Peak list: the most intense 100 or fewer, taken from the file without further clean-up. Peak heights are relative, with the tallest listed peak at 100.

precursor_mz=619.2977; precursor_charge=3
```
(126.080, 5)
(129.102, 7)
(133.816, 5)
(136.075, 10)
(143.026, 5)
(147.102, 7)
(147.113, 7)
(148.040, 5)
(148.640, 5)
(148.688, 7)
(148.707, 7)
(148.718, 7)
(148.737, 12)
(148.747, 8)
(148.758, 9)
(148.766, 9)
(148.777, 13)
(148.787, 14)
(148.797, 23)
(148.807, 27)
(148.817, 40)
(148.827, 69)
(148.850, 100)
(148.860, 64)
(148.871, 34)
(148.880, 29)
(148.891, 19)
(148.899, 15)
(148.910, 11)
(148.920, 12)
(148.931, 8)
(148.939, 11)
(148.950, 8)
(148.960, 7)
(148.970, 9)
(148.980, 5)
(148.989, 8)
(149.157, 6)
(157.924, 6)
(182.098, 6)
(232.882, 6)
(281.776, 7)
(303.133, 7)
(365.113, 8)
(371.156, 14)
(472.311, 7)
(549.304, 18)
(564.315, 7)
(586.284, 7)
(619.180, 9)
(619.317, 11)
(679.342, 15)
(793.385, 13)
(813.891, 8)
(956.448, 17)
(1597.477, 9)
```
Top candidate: KSPASDVSQYNDEFLR
Posterior probability: 90%
Formula: C80H122N22O29
Theoretical neutral mass: 1854.8748 Da
Error: -1.9 ppm
Intensity explained: 8%
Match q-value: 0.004
Peptide ends: one end was not made by the enzyme
Order not shown by the fragments: K1-D6, V7-Q9, E13-R16
Assignments:
m/z 956.448: y7
m/z 679.342: y5
m/z 793.385: y6
m/z 136.075: Y immonium
m/z 586.284: b6
m/z 564.315: y4

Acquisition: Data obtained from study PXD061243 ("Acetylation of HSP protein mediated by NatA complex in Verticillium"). The biological source of the sample is Verticillium dahliae. For digestion, trypsin was used. The spectra come from Q Exactive, and fragmentation was by HCD.